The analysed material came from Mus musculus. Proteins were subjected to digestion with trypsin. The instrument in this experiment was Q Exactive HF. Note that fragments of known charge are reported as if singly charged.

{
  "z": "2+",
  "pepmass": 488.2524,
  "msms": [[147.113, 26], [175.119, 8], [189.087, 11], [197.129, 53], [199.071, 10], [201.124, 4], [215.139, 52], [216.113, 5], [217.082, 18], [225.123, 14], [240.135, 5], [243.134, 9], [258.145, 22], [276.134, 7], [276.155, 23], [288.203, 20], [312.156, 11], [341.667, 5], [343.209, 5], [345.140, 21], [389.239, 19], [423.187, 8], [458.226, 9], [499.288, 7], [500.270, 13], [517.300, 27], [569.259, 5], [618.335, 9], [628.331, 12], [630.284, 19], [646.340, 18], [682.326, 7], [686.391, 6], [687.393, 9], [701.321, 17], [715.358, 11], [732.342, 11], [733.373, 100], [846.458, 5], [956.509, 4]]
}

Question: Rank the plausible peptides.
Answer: ELSEQIEK (prob. 99%)

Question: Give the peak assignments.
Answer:
147.113,y1
276.155,y2
389.239,y3
517.300,y4
646.340,y5
733.373,y6
846.458,y7
243.134,b2
258.145,y2-H2O
499.288,y4-H2O
500.270,y4-NH3
628.331,y5-H2O
715.358,y6-H2O
225.123,b2-H2O
312.156,b3-H2O
569.259,b5-H2O
215.139,a2
189.087,int SE-CO
199.071,int SE-H2O
201.124,int LS
217.082,int SE
345.140,int SEQ
458.226,int LSEQ